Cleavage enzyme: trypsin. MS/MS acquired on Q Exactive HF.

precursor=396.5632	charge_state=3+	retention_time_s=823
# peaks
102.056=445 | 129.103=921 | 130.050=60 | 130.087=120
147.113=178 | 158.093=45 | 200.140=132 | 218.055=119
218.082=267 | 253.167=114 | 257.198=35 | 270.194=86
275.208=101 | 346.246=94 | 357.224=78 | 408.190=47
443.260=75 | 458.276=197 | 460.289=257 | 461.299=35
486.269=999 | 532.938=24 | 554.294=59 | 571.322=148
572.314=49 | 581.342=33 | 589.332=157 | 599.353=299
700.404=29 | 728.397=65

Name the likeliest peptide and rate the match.
LRSEIENAKK
Confidence: very strong, 99%

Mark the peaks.
y1	147.113
y2	275.208
y3	346.246
y4	460.289
y5	589.332
b2	270.194
b3	357.224
b4	486.269
b5	599.353
b6	728.397
y1-H2O	129.103
y1-NH3	130.087
y2-H2O	257.198
y4-NH3	443.260
y5-H2O	571.322
b2-NH3	253.167
b5-H2O	581.342
a4	458.276
a6	700.404
internal AK	200.140
immonium E	102.056

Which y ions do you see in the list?
y1, y2, y3, y4 and y5.

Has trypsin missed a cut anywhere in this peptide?
2 skipped, after R2 and K9.